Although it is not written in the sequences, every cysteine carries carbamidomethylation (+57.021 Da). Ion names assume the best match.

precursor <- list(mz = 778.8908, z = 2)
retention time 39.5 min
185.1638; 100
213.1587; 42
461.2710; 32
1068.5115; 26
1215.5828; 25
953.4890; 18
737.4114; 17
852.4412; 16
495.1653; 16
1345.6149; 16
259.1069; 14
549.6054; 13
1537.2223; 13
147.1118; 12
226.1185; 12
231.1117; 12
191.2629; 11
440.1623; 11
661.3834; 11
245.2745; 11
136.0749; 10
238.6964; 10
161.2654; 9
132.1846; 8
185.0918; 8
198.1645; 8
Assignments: y1 147.1118 | y4 461.2710 | y6 737.4114 | y7 852.4412 | y8 953.4890 | y9 1068.5115 | y10 1215.5828 | b2 213.1587 | a2 185.1638 | immonium Y 136.0749
Best candidate: VIEFDTDYINSLK
Estimated confidence: near certain
Explained intensity: 62%
Cleavages seen: 8 of 12
Source protein: Uncharacterized protein (Fjoh_5038, A5F9T4)
Position in protein: 149-161
Protein's organism: Flavobacterium johnsoniae
Order taken from the database: V1-I2, Y8-I9, N10-L12

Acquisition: Taxon: Flavobacterium johnsoniae UW101. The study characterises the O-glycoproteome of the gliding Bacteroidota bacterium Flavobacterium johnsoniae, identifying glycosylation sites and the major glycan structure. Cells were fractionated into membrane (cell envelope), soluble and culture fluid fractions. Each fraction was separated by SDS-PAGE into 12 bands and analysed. Conditions of this sample: strain: UW101; material: soluble fraction; extract: SDS-PAGE gel bands, trypsin digest. Protease used: trypsin. Run on Orbitrap Fusion Lumos.